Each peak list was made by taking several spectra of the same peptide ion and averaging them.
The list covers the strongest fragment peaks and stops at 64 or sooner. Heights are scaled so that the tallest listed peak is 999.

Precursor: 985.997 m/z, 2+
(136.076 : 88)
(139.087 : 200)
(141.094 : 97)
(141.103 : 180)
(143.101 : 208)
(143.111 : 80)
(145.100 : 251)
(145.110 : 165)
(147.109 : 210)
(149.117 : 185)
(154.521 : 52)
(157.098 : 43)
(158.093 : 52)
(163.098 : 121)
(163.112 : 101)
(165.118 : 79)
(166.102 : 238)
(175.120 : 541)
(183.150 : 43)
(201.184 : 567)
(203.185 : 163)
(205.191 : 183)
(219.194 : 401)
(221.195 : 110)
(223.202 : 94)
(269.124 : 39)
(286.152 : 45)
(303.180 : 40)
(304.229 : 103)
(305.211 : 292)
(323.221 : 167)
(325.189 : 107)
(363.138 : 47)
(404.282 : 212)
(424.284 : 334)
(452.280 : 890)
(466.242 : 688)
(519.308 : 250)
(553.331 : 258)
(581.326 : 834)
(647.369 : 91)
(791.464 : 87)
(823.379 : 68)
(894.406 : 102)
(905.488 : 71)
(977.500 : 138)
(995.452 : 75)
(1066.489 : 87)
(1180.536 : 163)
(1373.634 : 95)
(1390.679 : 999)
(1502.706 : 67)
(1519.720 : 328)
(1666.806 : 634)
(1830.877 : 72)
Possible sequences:
- [+304.2054]-FEPLNATANQDYQR - 99%
Modifications: an iTRAQ 8-plex tag on the N-terminus
Theoretical neutral mass: 1969.9801 Da
Taxon: Escherichia coli
Assigned peaks:
(136.076 : 88) imm Y
(139.087 : 200) ?
(141.094 : 97) ?
(141.103 : 180) ?
(143.101 : 208) ?
(143.111 : 80) ?
(145.100 : 251) ?
(145.110 : 165) ?
(147.109 : 210) ?
(149.117 : 185) ?
(154.521 : 52) ?
(157.098 : 43) ?
(158.093 : 52) y1-17
(163.098 : 121) ?
(163.112 : 101) ?
(165.118 : 79) ?
(166.102 : 238) ?
(175.120 : 541) y1
(183.150 : 43) ?
(201.184 : 567) ?
(203.185 : 163) ?
(205.191 : 183) ?
(219.194 : 401) ?
(221.195 : 110) ?
(223.202 : 94) ?
(269.124 : 39) ?
(286.152 : 45) y2-17
(303.180 : 40) y2
(304.229 : 103) ?
(305.211 : 292) cleaved tag
(323.221 : 167) ?
(325.189 : 107) int. PLN
(363.138 : 47) ?
(404.282 : 212) ?
(424.284 : 334) a1
(452.280 : 890) b1
(466.242 : 688) y3
(519.308 : 250) ?
(553.331 : 258) a2
(581.326 : 834) b2
(647.369 : 91) ?
(791.464 : 87) b4
(823.379 : 68) y6
(894.406 : 102) y7
(905.488 : 71) b5
(977.500 : 138) precursor-17^2
(995.452 : 75) y8
(1066.489 : 87) y9
(1180.536 : 163) y10
(1373.634 : 95) y12-17
(1390.679 : 999) ?
(1502.706 : 67) y13-17
(1519.720 : 328) y13
(1666.806 : 634) ?
(1830.877 : 72) ?

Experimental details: The biological source of the sample is Escherichia coli. Ion dissociation was performed by HCD.